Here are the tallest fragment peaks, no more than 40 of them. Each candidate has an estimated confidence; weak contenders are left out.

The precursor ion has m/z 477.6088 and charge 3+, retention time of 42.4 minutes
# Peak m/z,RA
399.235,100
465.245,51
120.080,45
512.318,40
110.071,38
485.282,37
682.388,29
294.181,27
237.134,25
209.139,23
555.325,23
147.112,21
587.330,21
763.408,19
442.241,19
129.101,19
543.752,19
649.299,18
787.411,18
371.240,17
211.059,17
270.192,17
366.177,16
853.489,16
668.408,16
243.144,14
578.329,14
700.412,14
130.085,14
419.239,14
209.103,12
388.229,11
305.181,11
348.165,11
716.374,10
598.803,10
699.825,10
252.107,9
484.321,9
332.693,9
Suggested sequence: HVEVLGQLLHASK
Match confidence: 99%
Modifications: none; Calculated mass: 1429.8041 Da; Explained intensity: 39%; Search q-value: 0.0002; Neutral mass: 1429.805 Da
Fragment assignments:
* 110.07 = imm(H)
* 129.10 = y1-H2O
* 130.09 = y1-NH3
* 147.11 = y1
* 209.14 = a2
* 237.13 = b2
* 305.18 = y3
* 348.17 = b3-H2O
* 366.18 = b3
* 442.24 = y4
* 465.25 = b4
* 555.33 = y5
* 578.33 = b5
* 668.41 = y6
* 763.41 = b7
* 853.49 = y8

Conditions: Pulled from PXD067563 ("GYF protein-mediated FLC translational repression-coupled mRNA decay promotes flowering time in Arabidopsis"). Sample: Arabidopsis thaliana. Protease for the digest: trypsin. Tandem mass spectra were obtained on Orbitrap Eclipse by means of HCD fragmentation.